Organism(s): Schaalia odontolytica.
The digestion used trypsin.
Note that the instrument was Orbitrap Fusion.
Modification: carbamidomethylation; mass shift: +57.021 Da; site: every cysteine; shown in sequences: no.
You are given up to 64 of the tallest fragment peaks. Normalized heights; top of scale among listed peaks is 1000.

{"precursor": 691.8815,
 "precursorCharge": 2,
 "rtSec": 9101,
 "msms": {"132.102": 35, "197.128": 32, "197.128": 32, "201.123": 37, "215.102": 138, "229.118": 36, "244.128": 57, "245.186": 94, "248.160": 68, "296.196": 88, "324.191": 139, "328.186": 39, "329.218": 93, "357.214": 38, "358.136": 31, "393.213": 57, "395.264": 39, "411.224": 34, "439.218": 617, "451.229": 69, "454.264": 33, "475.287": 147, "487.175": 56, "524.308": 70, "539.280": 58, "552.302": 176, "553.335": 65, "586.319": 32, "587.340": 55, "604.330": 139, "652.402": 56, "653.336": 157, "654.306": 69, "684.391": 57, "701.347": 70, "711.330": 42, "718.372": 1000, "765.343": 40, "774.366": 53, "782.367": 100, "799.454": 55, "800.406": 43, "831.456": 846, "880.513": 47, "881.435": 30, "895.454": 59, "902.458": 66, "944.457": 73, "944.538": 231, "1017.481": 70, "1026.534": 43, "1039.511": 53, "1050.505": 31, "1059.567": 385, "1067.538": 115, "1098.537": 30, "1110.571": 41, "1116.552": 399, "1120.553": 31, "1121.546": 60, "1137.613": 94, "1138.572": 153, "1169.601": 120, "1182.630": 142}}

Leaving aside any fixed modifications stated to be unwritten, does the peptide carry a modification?
Yes, it carries cyclisation to pyroglutamate on the N-terminus.

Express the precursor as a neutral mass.
Multiplying (m/z − 1.00728) by 2 gives a neutral mass of 1381.748 Da.

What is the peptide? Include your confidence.
(pyro)-QIVDLINEGGITK
Reliability: 0.99

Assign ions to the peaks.
a2 = 197.13; internal-DL-CO = 201.12; internal-VD = 215.10; internal-DL = 229.12; y2 = 248.16; a3 = 296.20; b3 = 324.19; internal-IVD = 328.19; internal-NEGG = 358.14; a4 = 411.22; b4 = 439.22; y5 = 475.29; a5 = 524.31; b5 = 552.30; y6-H2O = 586.32; y6 = 604.33; y7-NH3 = 701.35; y7 = 718.37; y8 = 831.46; y9 = 944.54; y10 = 1059.57

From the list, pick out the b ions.
b3, b4 and b5.

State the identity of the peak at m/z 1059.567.
mz=1059.567; ion=y10; description=the last 10 residues (DLINEGGITK), charge 1+

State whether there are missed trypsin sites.
It has none.